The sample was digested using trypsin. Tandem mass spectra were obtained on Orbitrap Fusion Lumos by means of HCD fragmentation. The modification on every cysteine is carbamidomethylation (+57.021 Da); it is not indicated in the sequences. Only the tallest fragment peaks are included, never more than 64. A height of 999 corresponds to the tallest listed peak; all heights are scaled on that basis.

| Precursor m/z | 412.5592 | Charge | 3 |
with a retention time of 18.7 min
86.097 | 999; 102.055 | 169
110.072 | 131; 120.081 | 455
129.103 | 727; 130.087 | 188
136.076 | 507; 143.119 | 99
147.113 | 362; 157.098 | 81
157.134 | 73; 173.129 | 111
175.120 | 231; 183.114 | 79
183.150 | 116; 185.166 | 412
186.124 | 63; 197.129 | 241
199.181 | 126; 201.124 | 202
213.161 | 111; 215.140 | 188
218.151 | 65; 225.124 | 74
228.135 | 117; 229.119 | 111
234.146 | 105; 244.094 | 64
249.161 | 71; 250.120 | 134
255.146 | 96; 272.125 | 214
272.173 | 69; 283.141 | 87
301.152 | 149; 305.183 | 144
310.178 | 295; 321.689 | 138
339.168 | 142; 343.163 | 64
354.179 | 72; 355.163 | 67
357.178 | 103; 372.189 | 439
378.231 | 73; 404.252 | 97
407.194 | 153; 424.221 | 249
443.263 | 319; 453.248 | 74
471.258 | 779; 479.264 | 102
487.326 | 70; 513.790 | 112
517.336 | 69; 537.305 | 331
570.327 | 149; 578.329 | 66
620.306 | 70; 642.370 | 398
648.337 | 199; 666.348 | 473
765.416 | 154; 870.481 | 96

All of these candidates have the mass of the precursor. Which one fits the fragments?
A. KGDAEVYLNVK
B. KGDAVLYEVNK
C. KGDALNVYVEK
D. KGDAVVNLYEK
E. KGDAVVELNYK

Answer: E
The b and y ion matches total 4 for A, 6 for B, 4 for C, 8 for D and 11 for E.

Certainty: confident
Peak identities: y1 = 147.113 | y2 = 310.178 | y3 = 424.221 | y4 = 537.305 | y5 = 666.348 | y6 = 765.416 | b2 = 186.124 | b3 = 301.152 | b4 = 372.189 | b5 = 471.258 | b6 = 570.327 | y1-H2O = 129.103 | y1-NH3 = 130.087 | y3-NH3 = 407.194 | y5-H2O = 648.337 | b3-H2O = 283.141 | b4-H2O = 354.179 | b4-NH3 = 355.163 | b5-H2O = 453.248 | a5 = 443.263 | VE-CO internal = 201.124 | LN internal = 228.135 | VE internal = 229.119 | GDA internal = 244.094 | ELN-H2O internal = 339.168 | GDAV internal = 343.163 | ELN internal = 357.178 | imm. L/I = 86.097 | imm. E = 102.055 | imm. Y = 136.076